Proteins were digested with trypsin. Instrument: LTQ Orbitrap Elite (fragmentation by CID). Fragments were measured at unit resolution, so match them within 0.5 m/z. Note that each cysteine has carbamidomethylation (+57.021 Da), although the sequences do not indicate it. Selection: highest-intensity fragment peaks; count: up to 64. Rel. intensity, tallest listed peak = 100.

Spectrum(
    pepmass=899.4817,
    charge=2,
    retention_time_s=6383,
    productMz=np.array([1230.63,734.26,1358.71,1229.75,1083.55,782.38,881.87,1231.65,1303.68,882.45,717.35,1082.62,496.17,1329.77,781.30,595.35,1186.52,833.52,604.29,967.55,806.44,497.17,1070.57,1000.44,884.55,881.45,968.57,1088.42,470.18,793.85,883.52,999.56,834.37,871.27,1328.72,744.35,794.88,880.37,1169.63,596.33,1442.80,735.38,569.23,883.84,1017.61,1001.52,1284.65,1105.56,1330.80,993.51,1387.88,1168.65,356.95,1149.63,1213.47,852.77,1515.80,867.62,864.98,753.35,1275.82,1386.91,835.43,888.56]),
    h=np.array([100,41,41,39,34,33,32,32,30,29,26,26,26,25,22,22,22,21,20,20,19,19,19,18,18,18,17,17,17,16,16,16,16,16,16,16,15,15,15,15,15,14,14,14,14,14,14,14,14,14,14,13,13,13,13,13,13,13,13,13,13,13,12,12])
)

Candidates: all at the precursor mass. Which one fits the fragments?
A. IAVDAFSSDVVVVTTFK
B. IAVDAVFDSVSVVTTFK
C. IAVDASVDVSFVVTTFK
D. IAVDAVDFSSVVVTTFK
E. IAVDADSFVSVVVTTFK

Select B (IAVDAVFDSVSVVTTFK). Matching the b and y ions to the spectrum gives 5 for A, 11 for B, 4 for C, 9 for D and 7 for E.

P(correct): 99%
Peak assignments:
| m/z | ion |
|---|---|
| 496.17 | y4 |
| 595.35 | y5 |
| 781.30 | y7 |
| 880.37 | y8 |
| 967.55 | y9 |
| 1082.62 | y10 |
| 1229.75 | y11 |
| 1328.72 | y12 |
| 470.18 | b5 |
| 569.23 | b6 |
| 1017.61 | b10 |
| 999.56 | b10-H2O |
| 1284.65 | b13-H2O |